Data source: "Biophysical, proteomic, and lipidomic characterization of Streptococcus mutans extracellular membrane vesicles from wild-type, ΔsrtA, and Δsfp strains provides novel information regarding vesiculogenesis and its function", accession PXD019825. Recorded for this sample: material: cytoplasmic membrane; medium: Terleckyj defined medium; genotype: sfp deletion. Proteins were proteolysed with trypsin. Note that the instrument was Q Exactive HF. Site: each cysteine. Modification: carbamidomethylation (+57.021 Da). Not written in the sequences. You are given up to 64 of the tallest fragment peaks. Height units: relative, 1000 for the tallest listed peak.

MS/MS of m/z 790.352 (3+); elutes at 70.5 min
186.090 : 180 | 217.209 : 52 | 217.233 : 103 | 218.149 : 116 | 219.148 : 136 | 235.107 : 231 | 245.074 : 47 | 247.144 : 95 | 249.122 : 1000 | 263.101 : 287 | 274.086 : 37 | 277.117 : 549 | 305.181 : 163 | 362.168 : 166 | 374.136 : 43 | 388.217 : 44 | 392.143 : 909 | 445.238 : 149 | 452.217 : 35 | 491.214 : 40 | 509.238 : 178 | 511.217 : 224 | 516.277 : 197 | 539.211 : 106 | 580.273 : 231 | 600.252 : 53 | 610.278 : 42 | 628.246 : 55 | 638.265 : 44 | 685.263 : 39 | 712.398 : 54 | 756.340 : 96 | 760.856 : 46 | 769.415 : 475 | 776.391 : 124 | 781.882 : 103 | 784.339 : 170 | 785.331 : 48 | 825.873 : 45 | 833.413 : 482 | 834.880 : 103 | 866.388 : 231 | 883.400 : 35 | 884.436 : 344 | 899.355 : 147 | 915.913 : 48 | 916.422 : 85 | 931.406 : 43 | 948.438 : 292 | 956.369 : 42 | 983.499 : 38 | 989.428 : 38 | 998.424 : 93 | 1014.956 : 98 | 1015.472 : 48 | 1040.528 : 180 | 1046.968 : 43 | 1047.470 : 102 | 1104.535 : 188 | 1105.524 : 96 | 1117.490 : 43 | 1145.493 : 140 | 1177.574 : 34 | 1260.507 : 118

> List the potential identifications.
FEDFVFNDNHGVN[+0.9840]GPVAGM[+15.9949]SAK (confidence 99%)

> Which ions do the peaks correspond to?
y2: 218.15
y3: 305.18
y4: 452.22
y5: 509.24
y6: 580.27
y8: 776.39
y9: 833.41
y10: 948.44
y12: 1104.54
y17++: 866.39
y18++: 915.91
y20++: 1046.97
b2: 277.12
b3: 392.14
b4: 539.21
y4-CH4SO: 388.22
y5-CH4SO: 445.24
y6-CH4SO: 516.28
y8-CH4SO: 712.40
y9-CH4SO: 769.42
y10-NH3: 931.41
y12-CH4SO: 1040.53
b3-H2O: 374.14
a2: 249.12
a4: 511.22
prec-H2O+++: 784.34
int. FV-CO: 219.15
int. DF-CO: 235.11
int. ED: 245.07
int. FV: 247.14
int. DF: 263.10
int. DFV: 362.17
int. EDFV: 491.21
y18++ M+1: 916.42
y20++ M+1: 1047.47

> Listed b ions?
b2, b3 and b4.

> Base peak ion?
You are looking at a2 at m/z 249.122, which corresponds to the first 2 residues (FE), charge 1+, minus CO.

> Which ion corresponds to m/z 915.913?
Peak m/z 915.913 -> y18++: the last 18 residues (VFNDNHGVNGPVAGMSAK), charge 2+.

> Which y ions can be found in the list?
y2, y3, y4, y5, y6, y8, y9, y10, y12, y17, y18 and y20.